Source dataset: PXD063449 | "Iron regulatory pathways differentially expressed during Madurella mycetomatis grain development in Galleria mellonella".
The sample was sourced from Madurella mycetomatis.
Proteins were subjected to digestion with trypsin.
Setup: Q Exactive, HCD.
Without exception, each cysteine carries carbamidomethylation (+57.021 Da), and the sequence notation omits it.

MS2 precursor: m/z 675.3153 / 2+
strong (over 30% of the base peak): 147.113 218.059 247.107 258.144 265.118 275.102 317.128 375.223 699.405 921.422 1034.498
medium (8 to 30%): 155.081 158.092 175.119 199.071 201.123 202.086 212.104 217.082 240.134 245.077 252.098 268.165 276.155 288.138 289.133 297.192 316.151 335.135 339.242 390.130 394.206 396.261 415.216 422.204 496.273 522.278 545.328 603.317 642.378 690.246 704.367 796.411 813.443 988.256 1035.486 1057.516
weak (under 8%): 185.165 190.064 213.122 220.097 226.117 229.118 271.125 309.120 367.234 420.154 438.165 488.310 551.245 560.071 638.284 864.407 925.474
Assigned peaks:
m/z 265.118: a2
m/z 275.102: b2-H2O
m/z 375.223: y3
m/z 699.405: y7
m/z 147.113: y1
m/z 258.144: y2-H2O
m/z 642.378: y6
m/z 390.130: b3-H2O
m/z 276.155: y2
m/z 813.443: y8
m/z 268.165: PGI internal
m/z 1057.516: y10
m/z 545.328: y5
m/z 796.411: y8-NH3
m/z 212.104: GPG internal
m/z 496.273: PGIVE internal
m/z 488.310: y4
m/z 367.234: PGIV internal
Best match: EYDENGPGIVEK [high]
Elemental formula: C58H88N14O23
Calculated monoisotopic mass: 1348.6147 Da
Explained intensity: 35%
Bonds covered: 9 of 11
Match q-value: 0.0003
Precursor neutral mass: 1348.616 Da